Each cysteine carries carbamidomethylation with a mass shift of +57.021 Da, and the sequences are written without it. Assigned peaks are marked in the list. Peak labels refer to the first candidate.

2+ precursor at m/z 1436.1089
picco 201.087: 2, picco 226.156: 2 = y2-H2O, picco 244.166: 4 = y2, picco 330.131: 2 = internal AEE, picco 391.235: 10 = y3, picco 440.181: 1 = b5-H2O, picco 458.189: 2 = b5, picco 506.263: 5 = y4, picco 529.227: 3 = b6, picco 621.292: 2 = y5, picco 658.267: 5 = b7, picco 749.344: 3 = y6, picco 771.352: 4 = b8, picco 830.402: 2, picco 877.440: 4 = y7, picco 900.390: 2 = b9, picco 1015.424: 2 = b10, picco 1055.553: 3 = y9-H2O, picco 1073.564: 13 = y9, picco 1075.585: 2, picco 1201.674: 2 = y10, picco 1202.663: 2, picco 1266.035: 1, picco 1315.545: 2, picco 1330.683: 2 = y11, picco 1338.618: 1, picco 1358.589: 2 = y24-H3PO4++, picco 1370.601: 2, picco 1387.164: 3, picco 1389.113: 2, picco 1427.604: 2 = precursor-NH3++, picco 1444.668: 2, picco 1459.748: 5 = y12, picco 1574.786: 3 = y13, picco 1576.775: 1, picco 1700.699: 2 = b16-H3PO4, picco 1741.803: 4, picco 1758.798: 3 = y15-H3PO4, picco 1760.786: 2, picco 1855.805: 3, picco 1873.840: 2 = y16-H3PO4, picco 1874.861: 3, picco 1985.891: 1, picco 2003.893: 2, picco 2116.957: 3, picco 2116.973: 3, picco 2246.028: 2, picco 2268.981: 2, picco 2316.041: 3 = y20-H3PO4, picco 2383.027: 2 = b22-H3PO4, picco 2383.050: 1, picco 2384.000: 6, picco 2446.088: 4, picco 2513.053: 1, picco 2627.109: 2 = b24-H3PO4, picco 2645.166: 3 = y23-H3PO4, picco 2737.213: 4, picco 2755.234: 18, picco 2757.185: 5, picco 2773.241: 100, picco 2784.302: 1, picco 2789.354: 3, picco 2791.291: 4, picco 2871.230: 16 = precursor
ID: GAAEEAELEDS(+79.97)DDEEKPVKQDDFPK (confident)
Modifications: phosphorylation on S11; Monoisotopic mass: 2870.2019 Da; Precursor error: +0.5 ppm; Share of listed intensity explained: 37%; Source protein: Tuftelin-interacting protein 11 (TFIP11, Q9UBB9); Organism: Homo sapiens; Residues whose order the peaks leave open: G1-E5, S11-D12, P17-V18, P24-K25

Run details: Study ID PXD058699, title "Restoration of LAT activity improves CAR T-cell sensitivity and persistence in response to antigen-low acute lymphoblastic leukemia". Sample organism: Homo sapiens. Proteins were proteolysed with trypsin. Acquired on Q Exactive HF-X. Multiply charged fragments may be listed at their singly charged m/z, since the data were charge-deconvoluted.